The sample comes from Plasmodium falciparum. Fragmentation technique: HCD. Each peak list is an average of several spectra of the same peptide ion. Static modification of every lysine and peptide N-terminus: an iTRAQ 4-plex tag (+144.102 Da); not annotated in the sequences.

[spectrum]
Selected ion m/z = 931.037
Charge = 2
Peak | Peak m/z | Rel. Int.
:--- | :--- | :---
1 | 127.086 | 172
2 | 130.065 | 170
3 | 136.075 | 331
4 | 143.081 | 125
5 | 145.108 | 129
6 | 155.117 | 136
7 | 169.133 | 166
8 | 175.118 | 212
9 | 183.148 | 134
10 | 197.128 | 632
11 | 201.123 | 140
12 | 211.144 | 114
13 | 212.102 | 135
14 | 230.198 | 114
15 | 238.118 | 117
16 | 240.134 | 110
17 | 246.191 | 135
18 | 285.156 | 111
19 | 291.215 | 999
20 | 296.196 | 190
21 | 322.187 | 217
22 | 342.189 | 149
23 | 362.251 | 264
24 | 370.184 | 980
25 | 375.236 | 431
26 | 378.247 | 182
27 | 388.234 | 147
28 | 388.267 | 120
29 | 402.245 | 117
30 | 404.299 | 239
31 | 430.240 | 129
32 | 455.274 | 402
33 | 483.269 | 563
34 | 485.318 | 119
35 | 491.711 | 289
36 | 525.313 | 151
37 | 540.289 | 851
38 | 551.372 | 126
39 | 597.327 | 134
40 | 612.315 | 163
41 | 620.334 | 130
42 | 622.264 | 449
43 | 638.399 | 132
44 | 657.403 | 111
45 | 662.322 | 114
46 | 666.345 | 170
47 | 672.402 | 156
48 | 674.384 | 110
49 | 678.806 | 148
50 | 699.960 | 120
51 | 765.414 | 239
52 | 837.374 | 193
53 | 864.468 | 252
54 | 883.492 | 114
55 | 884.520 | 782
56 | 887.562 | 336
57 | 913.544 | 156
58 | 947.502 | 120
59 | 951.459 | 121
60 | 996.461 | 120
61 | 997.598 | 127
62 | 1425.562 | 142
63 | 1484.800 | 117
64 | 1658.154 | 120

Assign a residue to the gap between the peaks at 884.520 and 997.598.
Spacing 113.078 -> leucine or isoleucine (L/I), residue mass 113.084.

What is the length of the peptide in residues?
Number of residues: 17.

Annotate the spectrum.
175.118 y1 +R, 375.236 y3 +VT, 674.384 y6 +LAD, 884.520 y8 +PL, 997.598 y9 +I, 370.184 b3 +E(pyro)GG, 483.269 b4 +L, 540.289 b5 +G, 864.468 b8 +PLN, 342.189 a3, 455.274 a4, 285.156 int GGLG, 145.108 cleaved tag

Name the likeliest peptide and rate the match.
E(pyro)GGLGPLNIPLLADVTR 99%

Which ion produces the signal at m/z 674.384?
Ion y6 is the peak at m/z 674.384: the last 6 residues (LADVTR), charge 1+.

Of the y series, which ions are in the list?
y1, y3, y6, y8 and y9.

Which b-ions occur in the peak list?
b3, b4, b5 and b8.